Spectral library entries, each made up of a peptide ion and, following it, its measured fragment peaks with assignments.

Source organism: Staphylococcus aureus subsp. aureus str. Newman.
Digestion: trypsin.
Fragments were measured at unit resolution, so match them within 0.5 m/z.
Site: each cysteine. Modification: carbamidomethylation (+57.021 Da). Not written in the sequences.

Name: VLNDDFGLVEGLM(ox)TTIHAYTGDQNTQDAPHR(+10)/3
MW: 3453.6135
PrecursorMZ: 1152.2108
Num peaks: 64
490.41 22 y4
491.63 6
532.37 5
733.41 6 y6
742.35 5
743.49 7 b7-18
744.49 8 b7-17
829.46 5
857.48 11 b8-17
860.81 7
861.64 8
871.72 5
874.56 8 b8
956.53 9 b9-17
967.89 6 y17^2
1004.67 8
1005.59 9 y27^3
1017.75 6
1018.87 13 y18^2
1059.74 10 y9-17
1076.14 22
1077.31 12
1081.66 13 y29^3
1092.61 14
1102.86 10 b10
1103.82 11
1116.93 11
1131.37 9
1168.69 12
1177.21 61 y21^2
1232.83 39 y22-18^2
1233.60 14
1241.78 89 y22^2
1242.69 11
1248.58 14 y11
1259.48 19
1291.41 100 y23^2
1292.12 14
1344.50 46
1345.49 8
1347.94 28 y24^2
1349.17 9
1349.86 13 y12
1353.22 11
1376.45 82 y25^2
1377.34 8
1418.19 5
1449.79 41 y26^2
1450.66 8
1451.65 5
1483.58 10 b27^2
1505.53 7
1507.13 11 y27^2
1507.86 15
1512.69 6 y13
1513.76 7
1517.77 5
1565.52 14
1583.82 5 y14
1590.53 8
1615.34 6
1622.06 23 y29^2 or b15
1636.26 6
1747.88 6
Reliability: secure, 99%

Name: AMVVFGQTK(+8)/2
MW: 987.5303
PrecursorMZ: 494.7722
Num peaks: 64
155.10 2 y1
167.09 2
169.15 5
171.12 2
175.02 13 a2
185.17 15 b2-18
197.11 3
199.15 2
201.12 1
202.98 25 b2
212.00 6
224.03 6
229.05 2
230.17 2
247.14 2
248.05 3
249.18 1
256.16 4 y2
257.16 8
283.15 9
302.06 36 b3
310.09 2
311.21 5
318.17 2
362.57 3
363.18 16
372.37 3
373.19 11 a4
384.20 5 y3
393.68 29 y7^2
401.21 31 b4
441.25 39 y4
459.22 19 y8^2
472.14 5
476.32 18
477.28 58
482.04 5
485.57 40 parent-18^2
486.31 6
520.30 5 a5
548.26 25 b5
570.42 2
587.47 14
588.33 85 y5
591.02 3
600.63 2
605.30 5 b6
618.47 3
634.12 3
662.84 2
672.65 3
686.44 8
687.42 100 y6
688.57 2 y6 13C
733.47 6 b7
737.52 2
758.21 2
759.42 5
768.52 2 y7-18
785.57 9
786.47 99 y7
803.49 2
833.75 2
834.50 2 b8
Reliability: secure, 99%

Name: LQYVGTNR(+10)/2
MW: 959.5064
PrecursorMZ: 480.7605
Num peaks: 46
162.11 2
185.03 2 y1
208.14 3
225.07 7 b2-17
228.08 2
242.07 31 b2
276.15 1
304.05 9
305.12 6
328.49 2
379.23 9
398.53 4
404.58 29
405.22 14 b3
410.39 5
442.28 7
457.24 24 y4
461.99 5
463.08 17
471.10 16
472.01 21 parent-18^2
504.25 6 b4
542.29 17
543.27 12
544.30 3
555.29 2
556.34 20 y5
597.48 4
606.36 67
607.30 2
655.41 4
656.41 6
657.49 1
662.61 2
667.47 2
696.48 2
703.47 3
717.75 1
718.38 8
719.42 100 y6
775.41 2
819.46 2
822.56 4
823.55 4
830.41 1
847.49 1
Reliability: secure, 99%

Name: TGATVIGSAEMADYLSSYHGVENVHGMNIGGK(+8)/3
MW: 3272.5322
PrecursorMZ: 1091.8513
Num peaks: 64
525.54 4
628.61 6
629.42 3
660.39 3 y13^2
740.45 3 b9-18
741.54 3
758.72 5
759.54 5
767.74 6
768.49 10
786.47 7
810.61 5
818.34 3
821.53 4 y8
868.48 3
895.59 4
897.58 6 y17^2
899.97 4
934.66 3
949.46 5
950.54 3
956.59 5
959.61 5
970.36 3
1006.22 3
1034.86 18
1035.68 12
1039.81 3
1048.65 3
1064.71 5
1073.76 9
1074.78 11
1075.65 3
1128.82 7 y21^2
1187.82 4
1194.42 11 y22^2
1208.61 3
1224.66 3
1258.88 21 y23^2
1259.74 5
1286.72 4
1287.87 4
1288.86 4
1294.43 21 y24^2
1337.88 25 y25^2
1338.93 6
1347.07 3
1357.45 12 y26-18^2 or y26-17^2
1366.47 100 y26^2
1367.25 17
1397.86 43
1398.84 17
1414.50 7
1422.70 37 y27^2
1423.35 47
1472.59 12 y28^2
1473.54 3
1534.95 6
1536.04 5
1554.11 5
1554.92 10
1555.94 8
1557.09 3
1636.02 3
Reliability: secure, 99%